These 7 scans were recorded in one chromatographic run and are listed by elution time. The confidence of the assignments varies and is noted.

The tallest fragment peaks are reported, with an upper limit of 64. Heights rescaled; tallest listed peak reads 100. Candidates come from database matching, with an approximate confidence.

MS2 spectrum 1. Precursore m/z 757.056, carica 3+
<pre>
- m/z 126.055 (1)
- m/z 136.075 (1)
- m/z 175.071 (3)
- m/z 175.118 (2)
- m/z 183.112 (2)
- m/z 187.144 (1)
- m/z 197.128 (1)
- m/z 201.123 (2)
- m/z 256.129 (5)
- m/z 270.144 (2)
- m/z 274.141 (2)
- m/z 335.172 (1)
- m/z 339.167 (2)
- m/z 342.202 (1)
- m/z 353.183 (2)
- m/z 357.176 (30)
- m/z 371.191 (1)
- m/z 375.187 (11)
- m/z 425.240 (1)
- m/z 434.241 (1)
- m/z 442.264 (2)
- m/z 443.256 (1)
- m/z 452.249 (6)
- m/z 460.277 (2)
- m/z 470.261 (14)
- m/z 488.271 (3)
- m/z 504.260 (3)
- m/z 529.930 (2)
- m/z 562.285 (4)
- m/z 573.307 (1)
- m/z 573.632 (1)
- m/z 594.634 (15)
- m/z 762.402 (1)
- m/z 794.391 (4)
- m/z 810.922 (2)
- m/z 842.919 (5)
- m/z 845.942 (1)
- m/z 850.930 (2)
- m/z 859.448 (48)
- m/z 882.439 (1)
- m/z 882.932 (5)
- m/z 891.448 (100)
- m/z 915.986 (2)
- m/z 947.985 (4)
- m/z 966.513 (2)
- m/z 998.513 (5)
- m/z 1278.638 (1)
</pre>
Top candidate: SSVTIPPPAC[Carbamidomethyl]M[Oxidation]LRPLETPMR
Estimated probability: 65%
Next best: SSVTIPPPAC[Carbamidomethyl]MLRPLETPM[Oxidation]R 10%; SSVTIPPPAC[Carbamidomethyl]MLRP[Oxidation]LETPMR 10%
Ion assignments under the best match: 175.118 (y1) | 504.260 (y4) | 794.391 (y13^2) | 842.919 (y14^2) | 891.448 (y15^2) | 947.985 (y16^2) | 998.513 (y17^2) | 175.071 (b2) | 274.141 (b3) | 375.187 (b4) | 488.271 (b5) | 810.922 (y14-CH4SO^2) | 859.448 (y15-CH4SO^2) | 882.439 (y15-H2O^2) | 882.932 (y15-NH3^2) | 915.986 (y16-CH4SO^2) | 966.513 (y17-CH4SO^2) | 256.129 (b3-H2O) | 357.176 (b4-H2O) | 470.261 (b5-H2O) | 460.277 (a5) | 183.112 (internal-VT-H2O) | 201.123 (internal-VT)

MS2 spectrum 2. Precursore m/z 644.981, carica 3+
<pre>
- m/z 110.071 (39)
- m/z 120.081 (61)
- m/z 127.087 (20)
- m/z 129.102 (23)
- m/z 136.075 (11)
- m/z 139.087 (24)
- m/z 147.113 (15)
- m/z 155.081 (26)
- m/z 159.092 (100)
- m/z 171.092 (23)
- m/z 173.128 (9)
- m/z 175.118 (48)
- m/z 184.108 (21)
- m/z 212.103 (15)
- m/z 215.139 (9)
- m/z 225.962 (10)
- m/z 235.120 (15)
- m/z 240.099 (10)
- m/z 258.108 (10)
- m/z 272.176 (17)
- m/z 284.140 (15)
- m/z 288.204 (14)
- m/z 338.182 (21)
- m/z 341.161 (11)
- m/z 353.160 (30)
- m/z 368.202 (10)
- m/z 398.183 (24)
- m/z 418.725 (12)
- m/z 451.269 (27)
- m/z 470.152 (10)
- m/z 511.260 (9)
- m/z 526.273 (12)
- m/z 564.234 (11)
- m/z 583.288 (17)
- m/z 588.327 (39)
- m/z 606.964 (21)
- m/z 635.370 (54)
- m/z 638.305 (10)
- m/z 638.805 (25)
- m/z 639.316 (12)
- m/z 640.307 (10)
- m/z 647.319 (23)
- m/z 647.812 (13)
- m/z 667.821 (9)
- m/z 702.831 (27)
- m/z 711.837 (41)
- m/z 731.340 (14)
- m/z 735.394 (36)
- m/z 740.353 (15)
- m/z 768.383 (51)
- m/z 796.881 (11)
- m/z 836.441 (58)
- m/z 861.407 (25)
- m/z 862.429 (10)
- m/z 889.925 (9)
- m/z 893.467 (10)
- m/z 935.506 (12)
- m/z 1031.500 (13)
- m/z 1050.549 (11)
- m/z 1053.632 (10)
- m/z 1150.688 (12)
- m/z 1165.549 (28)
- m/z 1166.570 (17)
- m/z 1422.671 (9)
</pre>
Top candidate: [Carbamidomethyl]-GPWLEQDDVTFHYLR
Estimated probability: 65%
Ion assignments: 175.118 (y1) | 288.204 (y2) | 451.269 (y3) | 588.327 (y4) | 735.394 (y5) | 368.202 (y5^2) | 836.441 (y6) | 418.725 (y6^2) | 935.506 (y7) | 1050.549 (y8) | 1165.549 (y9) | 583.288 (y9^2) | 647.319 (y10^2) | 1422.671 (y11) | 711.837 (y11^2) | 861.407 (y13^2) | 606.964 (y14^3) | 212.103 (b2) | 398.183 (b3) | 511.260 (b4) | 640.307 (b5) | 768.383 (b6) | 638.305 (y10-H2O^2) | 638.805 (y10-NH3^2) | 702.831 (y11-H2O^2) | 184.108 (a2) | 639.316 (precursor-NH3^3) | 240.099 (internal-EQ-H2O) | 258.108 (internal-EQ) | 284.140 (internal-PW) | 110.071 (imm(H)) | 120.081 (imm(F)) | 136.075 (imm(Y)) | 159.092 (imm(W))

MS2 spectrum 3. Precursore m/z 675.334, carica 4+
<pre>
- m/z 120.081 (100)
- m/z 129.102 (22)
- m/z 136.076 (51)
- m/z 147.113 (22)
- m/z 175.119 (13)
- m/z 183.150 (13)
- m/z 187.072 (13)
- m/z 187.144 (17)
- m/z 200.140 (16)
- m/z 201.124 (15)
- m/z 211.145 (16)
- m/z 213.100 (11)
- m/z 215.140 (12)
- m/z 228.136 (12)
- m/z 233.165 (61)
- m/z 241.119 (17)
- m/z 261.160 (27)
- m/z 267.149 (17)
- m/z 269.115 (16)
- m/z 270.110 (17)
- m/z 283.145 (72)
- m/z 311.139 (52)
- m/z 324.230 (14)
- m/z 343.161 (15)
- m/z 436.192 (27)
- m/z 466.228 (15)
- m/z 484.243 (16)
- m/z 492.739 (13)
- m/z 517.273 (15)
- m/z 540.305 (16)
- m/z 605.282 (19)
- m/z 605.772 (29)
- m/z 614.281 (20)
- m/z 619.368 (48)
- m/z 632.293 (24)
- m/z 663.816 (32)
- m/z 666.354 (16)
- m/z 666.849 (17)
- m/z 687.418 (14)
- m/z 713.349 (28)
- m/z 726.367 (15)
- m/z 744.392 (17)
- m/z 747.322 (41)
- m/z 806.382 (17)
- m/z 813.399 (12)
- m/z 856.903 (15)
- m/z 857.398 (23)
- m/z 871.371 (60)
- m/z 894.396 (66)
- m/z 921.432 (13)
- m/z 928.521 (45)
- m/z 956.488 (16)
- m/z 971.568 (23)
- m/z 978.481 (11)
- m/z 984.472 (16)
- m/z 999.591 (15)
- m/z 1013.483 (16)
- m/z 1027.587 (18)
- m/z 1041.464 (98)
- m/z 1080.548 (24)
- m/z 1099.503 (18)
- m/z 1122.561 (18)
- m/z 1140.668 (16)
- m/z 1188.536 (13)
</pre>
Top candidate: LFPGDTILETGEVVQDLPETHGHH[Carbamidomethyl]
Estimated probability: 70%
Ion assignments: 213.100 (y1) | 871.371 (y7) | 436.192 (y7^2) | 984.472 (y8) | 492.739 (y8^2) | 1099.503 (y9) | 614.281 (y10^2) | 663.816 (y11^2) | 713.349 (y12^2) | 806.382 (y14^2) | 856.903 (y15^2) | 921.432 (y16^2) | 813.399 (y22^3) | 261.160 (b2) | 744.392 (b7) | 605.282 (y10-H2O^2) | 605.772 (y10-NH3^2) | 233.165 (a2) | 270.110 (internal-PGD) | 343.161 (internal-VQD) | 484.243 (internal-PGDTI) | 120.081 (imm(F)) | 857.398 (y15^2 isotope)

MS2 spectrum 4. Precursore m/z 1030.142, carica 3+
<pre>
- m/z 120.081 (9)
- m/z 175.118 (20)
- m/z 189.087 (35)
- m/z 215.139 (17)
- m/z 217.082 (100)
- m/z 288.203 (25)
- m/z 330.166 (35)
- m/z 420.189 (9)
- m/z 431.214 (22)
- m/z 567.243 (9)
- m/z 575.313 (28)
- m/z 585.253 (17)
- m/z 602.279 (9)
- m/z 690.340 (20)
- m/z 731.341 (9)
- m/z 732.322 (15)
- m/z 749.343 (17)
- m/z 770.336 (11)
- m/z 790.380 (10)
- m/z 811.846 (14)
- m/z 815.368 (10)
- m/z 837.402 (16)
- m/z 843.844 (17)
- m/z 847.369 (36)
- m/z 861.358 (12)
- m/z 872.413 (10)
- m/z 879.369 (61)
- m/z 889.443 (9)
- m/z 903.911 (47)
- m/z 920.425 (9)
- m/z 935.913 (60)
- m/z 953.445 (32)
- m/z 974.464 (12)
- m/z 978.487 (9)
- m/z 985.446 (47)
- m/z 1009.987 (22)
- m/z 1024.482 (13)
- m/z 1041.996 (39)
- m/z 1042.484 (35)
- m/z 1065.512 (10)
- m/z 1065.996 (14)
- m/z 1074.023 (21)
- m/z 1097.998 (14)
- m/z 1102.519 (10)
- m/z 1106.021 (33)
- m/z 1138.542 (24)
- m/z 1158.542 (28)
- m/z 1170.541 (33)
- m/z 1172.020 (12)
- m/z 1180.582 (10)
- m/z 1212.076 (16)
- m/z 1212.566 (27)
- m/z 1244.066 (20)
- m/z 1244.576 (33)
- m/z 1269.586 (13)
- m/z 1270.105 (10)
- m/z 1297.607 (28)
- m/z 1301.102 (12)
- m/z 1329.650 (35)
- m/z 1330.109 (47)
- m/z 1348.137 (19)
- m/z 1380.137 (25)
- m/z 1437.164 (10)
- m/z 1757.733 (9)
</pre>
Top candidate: SELTGNFEQLVIAM[Oxidation]MM[Dioxidation]SPSHFDASELR
Estimated probability: 45%
Next best: SELTGNFEQLVIAM[Oxidation]M[Dioxidation]MSPSHFDASELR 25%; SELTGNFEQLVIAMM[Dioxidation]M[Oxidation]SPSHFDASELR 15%
Ion assignments under the best match: 175.118 (y1) | 288.203 (y2) | 575.313 (y5) | 690.340 (y6) | 837.402 (y7) | 974.464 (y8) | 1158.542 (y10) | 770.336 (y13^2) | 843.844 (y14^2) | 1757.733 (y15) | 879.369 (y15^2) | 935.913 (y16^2) | 985.446 (y17^2) | 1041.996 (y18^2) | 1106.021 (y19^2) | 1170.541 (y20^2) | 1244.066 (y21^2) | 1301.102 (y22^2) | 1380.137 (y24^2) | 920.425 (y24^3) | 217.082 (b2) | 330.166 (b3) | 431.214 (b4) | 602.279 (b6) | 749.343 (b7) | 811.846 (y14-CH4SO^2) | 847.369 (y15-CH4SO^2) | 903.911 (y16-CH4SO^2) | 953.445 (y17-CH4SO^2) | 1009.987 (y18-CH4SO^2) | 1074.023 (y19-CH4SO^2) | 1138.542 (y20-CH4SO^2) | 1212.076 (y21-CH4SO^2) | 1348.137 (y24-CH4SO^2) | 585.253 (b6-NH3) | 731.341 (b7-H2O) | 732.322 (b7-NH3) | 861.358 (b8-NH3) | 1102.519 (b10-NH3) | 189.087 (a2) | 1024.482 (precursor-NH3^3) | 215.139 (internal-LT) | 420.189 (internal-TGNF) | 120.081 (imm(F)) | 1244.576 (y21^2 isotope)

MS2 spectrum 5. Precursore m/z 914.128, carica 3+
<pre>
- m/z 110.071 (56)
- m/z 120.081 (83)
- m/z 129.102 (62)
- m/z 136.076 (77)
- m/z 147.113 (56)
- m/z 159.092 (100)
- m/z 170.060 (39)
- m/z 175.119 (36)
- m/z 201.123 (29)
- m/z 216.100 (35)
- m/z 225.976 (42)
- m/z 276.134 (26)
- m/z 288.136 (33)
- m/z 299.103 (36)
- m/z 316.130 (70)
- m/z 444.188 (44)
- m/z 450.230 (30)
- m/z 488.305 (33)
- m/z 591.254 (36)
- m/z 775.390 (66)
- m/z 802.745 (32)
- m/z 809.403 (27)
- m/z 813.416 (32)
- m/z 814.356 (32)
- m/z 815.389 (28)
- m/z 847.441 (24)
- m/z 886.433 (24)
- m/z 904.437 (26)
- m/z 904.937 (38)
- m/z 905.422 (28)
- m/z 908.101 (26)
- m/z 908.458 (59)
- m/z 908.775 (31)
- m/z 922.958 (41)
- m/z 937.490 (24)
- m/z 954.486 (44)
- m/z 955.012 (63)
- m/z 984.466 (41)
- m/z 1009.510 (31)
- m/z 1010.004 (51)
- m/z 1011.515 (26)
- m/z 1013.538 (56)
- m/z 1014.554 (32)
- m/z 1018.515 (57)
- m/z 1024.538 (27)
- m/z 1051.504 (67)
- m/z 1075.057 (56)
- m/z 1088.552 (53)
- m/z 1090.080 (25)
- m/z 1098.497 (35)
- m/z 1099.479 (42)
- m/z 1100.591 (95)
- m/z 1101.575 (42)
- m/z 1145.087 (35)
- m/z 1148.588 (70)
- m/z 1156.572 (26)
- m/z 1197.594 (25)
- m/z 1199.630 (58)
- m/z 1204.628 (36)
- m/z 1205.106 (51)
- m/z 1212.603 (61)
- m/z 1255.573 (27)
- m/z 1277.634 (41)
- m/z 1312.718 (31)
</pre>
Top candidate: WEQFIQSENQHLVSPEALDLLDK selected as M+1
Estimated probability: 99%
Modified residues: none
Calculated monoisotopic mass: 2738.3552 Da
Ion assignments: 147.113 (y1) | 488.305 (y4) | 1013.538 (y9) | 1100.591 (y10) | 1199.630 (y11) | 1312.718 (y12) | 954.486 (y17^2) | 1018.515 (y18^2) | 1075.057 (y19^2) | 1148.588 (y20^2) | 1212.603 (y21^2) | 316.130 (b2) | 444.188 (b3) | 591.254 (b4) | 129.102 (y1-H2O) | 1009.510 (y18-H2O^2) | 1010.004 (y18-NH3^2) | 288.136 (a2) | 908.101 (precursor-NH3^3) | 276.134 (internal-QF) | 110.071 (imm(H)) | 120.081 (imm(F)) | 159.092 (imm(W))

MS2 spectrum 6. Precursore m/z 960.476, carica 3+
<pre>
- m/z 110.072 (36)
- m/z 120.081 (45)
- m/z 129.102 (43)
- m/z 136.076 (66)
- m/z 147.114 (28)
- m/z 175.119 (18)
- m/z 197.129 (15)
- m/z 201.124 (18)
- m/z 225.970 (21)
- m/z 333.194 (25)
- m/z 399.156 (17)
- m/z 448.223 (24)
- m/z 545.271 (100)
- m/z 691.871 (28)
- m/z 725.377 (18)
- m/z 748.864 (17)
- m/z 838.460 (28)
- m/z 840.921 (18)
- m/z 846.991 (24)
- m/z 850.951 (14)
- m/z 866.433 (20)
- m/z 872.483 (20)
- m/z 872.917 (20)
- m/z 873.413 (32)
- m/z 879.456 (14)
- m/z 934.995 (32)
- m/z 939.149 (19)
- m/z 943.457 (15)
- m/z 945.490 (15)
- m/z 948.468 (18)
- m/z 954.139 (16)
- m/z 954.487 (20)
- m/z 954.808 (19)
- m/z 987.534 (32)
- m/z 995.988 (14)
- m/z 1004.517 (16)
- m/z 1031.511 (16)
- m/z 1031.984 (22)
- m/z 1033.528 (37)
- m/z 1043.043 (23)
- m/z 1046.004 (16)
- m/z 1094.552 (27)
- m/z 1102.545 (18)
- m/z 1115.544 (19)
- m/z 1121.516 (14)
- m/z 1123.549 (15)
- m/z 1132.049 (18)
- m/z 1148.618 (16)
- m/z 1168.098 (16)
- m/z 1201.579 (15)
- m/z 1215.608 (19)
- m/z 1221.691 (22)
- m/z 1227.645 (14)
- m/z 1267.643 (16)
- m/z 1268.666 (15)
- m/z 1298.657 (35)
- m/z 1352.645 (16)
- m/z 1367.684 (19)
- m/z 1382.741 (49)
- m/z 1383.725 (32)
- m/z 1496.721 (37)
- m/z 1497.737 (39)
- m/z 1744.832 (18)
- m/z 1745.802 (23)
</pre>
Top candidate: ASQIGAHTLSGAC[Carbamidomethyl]LEPSALNELIPDWK selected as M+1
Estimated probability: 80%
Next best: ASQIGAHTLSGAC[Carbamidomethyl]LEPSALN[Deamidated]ELIPDWK 5%
Ion assignments under the best match: 147.114 (y1) | 333.194 (y2) | 448.223 (y3) | 545.271 (y4) | 1382.741 (y12) | 691.871 (y12^2) | 879.456 (b9) | 1094.552 (b12) | 1367.684 (b14) | 1496.721 (b15) | 748.864 (b15^2) | 129.102 (y1-H2O) | 1267.643 (y11-H2O) | 1268.666 (y11-NH3) | 948.468 (y17-NH3^2) | 1046.004 (b21-NH3^2) | 1102.545 (b22-NH3^2) | 954.139 (precursor-H2O^3) | 954.487 (precursor-NH3^3) | 110.072 (imm(H))

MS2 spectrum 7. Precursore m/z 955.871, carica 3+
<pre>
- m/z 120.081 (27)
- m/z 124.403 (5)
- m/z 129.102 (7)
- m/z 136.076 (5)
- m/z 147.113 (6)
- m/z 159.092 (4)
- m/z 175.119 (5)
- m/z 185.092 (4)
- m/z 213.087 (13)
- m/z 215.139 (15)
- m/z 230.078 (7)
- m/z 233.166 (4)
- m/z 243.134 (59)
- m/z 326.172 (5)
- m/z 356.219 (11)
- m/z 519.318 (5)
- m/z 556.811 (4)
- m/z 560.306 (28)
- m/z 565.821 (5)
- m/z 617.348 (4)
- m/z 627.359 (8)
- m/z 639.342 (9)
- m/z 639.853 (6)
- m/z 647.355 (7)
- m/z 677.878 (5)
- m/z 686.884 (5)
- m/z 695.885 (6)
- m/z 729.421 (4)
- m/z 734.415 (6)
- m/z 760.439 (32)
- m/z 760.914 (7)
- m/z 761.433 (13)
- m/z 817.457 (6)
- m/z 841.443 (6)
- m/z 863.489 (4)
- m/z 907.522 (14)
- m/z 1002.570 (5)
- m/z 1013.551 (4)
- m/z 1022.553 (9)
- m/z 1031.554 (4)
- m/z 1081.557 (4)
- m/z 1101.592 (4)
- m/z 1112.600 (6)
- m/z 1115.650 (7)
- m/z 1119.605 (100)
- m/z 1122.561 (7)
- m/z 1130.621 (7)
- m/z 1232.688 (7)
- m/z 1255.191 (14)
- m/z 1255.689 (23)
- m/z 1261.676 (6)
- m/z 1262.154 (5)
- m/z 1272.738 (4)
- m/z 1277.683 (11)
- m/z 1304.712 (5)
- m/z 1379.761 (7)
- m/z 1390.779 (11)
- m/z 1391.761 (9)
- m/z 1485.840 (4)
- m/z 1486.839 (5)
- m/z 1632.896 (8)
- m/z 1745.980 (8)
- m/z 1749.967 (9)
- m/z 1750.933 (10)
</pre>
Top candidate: IEIPDIALHLPSSVFIPDFGALSATLK selected as M+1
Estimated probability: 90%
Modified residues: none
Calculated monoisotopic mass: 2863.5735 Da
Ion assignments: 147.113 (y1) | 519.318 (y5) | 907.522 (y9) | 1022.553 (y10) | 1119.605 (y11) | 560.306 (y11^2) | 1232.688 (y12) | 1379.761 (y13) | 1749.967 (y17) | 1255.191 (y24^2) | 243.134 (b2) | 356.219 (b3) | 1002.570 (b9) | 1115.650 (b10) | 1485.840 (b14) | 1632.896 (b15) | 1745.980 (b16) | 129.102 (y1-H2O) | 1101.592 (y11-H2O) | 734.415 (b7-H2O) | 215.139 (a2) | 185.092 (internal-PS) | 213.087 (internal-PD) | 326.172 (internal-IPD) | 647.355 (internal-PDIALH) | 120.081 (imm(F)) | 1255.689 (y24^2 isotope) | 1486.839 (b14 isotope)

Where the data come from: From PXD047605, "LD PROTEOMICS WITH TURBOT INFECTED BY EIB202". Material from Scophthalmus maximus was analysed. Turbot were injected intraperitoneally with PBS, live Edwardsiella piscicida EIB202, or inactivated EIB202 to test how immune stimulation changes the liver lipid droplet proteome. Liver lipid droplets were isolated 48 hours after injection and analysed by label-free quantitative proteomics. The sample: material: liver lipid droplets; time: 48 hours post-injection; treatment: PBS injection (control). For digestion, trypsin was used. Data were collected with HCD fragmentation on Q Exactive HF.